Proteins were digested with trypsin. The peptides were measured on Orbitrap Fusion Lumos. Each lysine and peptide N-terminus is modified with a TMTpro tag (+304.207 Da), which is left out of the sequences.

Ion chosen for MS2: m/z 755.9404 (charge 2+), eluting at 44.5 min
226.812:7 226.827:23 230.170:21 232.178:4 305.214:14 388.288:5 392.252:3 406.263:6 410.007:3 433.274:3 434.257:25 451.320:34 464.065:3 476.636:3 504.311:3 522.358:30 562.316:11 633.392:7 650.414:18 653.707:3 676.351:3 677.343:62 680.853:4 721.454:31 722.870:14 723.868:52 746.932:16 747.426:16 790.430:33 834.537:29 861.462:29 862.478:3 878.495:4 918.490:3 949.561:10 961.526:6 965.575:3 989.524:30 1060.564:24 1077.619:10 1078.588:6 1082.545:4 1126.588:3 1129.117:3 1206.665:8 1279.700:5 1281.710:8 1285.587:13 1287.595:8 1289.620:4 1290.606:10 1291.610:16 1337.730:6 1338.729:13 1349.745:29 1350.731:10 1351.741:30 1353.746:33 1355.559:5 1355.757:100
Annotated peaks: y1 451.32, y2 522.36, y3 650.41, y4 721.45, y5 834.54, y6 949.56, y7 1077.62, b1 434.26, b2 562.32, b3 677.34, b4 790.43, b5 861.46, b6 989.52, b7 1060.56, y3-NH3 633.39, a1 406.26, a6 961.53, precursor-H2O++ 746.93, precursor-NH3++ 747.43, whole tag 305.21
ID: EQDIAQAK, probability 99%
PTMs: only the fixed ones | Chemical formula: C53[13C]14H113N13[15N]4O21 | Monoisotopic mass: 1509.8648 Da | Error: +1.0 ppm | Intensity explained: 48% | Backbone bonds with an ion: 7 of 7 | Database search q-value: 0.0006 | Order not shown by the fragments: none